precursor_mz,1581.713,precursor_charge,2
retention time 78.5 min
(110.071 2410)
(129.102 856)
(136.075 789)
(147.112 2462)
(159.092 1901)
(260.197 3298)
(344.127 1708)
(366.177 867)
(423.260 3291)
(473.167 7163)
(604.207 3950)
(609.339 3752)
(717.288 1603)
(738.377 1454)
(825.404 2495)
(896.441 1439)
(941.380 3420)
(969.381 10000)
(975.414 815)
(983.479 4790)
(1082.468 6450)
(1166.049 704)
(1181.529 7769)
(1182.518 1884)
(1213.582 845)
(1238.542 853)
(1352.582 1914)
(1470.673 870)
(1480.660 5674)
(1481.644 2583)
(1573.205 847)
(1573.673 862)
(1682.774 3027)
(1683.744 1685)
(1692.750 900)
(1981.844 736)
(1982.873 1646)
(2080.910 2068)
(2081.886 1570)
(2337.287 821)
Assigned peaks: b8 969.381; b10 1181.529; b4 473.167; b9 1082.468; b13 1480.660; y8 983.479; b5 604.207; y4 609.339; a8 941.380; y2 260.197; y3 423.260; y14 1682.774; y6 825.404; y1 147.112; imm H 110.071; b18 2080.910; b12 1352.582; imm W 159.092; b3 344.127; b6 717.288; y5 738.377; y7 896.441; b15 1692.750; y12 1470.673; internal-IDH 366.177; y1-H2O 129.102; b11 1238.542; p-NH3++ 1573.205; y10 1213.582; b17++ 975.414; imm Y 136.075; y20++ 1166.049
Best candidate: C[Pyro-carbamidomethyl]SLEMIDHIVGNQPDQEMVSASEWYLK
Reliability: leaning
Close rivals: none found
Neutral mass: 3161.411 Da

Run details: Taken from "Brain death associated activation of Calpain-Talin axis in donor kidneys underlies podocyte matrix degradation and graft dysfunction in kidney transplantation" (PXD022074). Sample origin: Homo sapiens. Enzyme: trypsin. Acquired on Q Exactive HF.